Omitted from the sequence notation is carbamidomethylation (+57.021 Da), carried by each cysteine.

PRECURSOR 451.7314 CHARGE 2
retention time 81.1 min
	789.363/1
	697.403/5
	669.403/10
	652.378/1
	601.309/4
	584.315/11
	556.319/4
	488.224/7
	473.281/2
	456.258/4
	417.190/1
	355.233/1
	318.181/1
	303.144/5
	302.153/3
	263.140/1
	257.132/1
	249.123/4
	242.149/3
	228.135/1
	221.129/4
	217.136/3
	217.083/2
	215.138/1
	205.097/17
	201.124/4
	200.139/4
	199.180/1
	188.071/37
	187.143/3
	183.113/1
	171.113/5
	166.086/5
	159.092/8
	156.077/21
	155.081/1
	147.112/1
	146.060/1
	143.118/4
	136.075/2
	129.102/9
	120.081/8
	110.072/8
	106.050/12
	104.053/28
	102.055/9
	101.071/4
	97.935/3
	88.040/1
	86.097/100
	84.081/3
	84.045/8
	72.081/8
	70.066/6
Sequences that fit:
  LGMLANFH (0.95)
Formula: C41H63N11O10S
Matched intensity: 49%
Bond coverage: 7 of 7
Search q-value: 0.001
Protein match: Ferroptosis suppressor protein 1 (NEMVEDRAFT_v1g164994, A7S0N6)
Protein positions: 244-251
Species: Nematostella vectensis
Observed mass: 901.448 Da
Residues the ladder does not order: none
Peak identities:
	789.363/1 y_7
	697.403/5 ?
	669.403/10 ?
	652.378/1 ?
	601.309/4 y_5
	584.315/11 ?
	556.319/4 ?
	488.224/7 y_4
	473.281/2 ?
	456.258/4 ?
	417.190/1 y_3
	355.233/1 ?
	318.181/1 ?
	303.144/5 y_2
	302.153/3 b_3
	263.140/1 ?
	257.132/1 ?
	249.123/4 ?
	242.149/3 ?
	228.135/1 ?
	221.129/4 ?
	217.136/3 ?
	217.083/2 ?
	215.138/1 ?
	205.097/17 ?
	201.124/4 ?
	200.139/4 ?
	199.180/1 ?
	188.071/37 ?
	187.143/3 ?
	183.113/1 ?
	171.113/5 b_2
	166.086/5 ?
	159.092/8 ?
	156.077/21 y_1
	155.081/1 ?
	147.112/1 ?
	146.060/1 ?
	143.118/4 a_2
	136.075/2 ?
	129.102/9 ?
	120.081/8 Imm-F
	110.072/8 Imm-H
	106.050/12 ?
	104.053/28 Imm-M
	102.055/9 ?
	101.071/4 ?
	97.935/3 ?
	88.040/1 ?
	86.097/100 Imm-L/I
	84.081/3 ?
	84.045/8 ?
	72.081/8 ?
	70.066/6 ?

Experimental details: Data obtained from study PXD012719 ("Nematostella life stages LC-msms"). The sample was prepared from Nematostella vectensis. Proteolysis was carried out with trypsin. The instrument was Q Exactive, and the fragmentation method was HCD.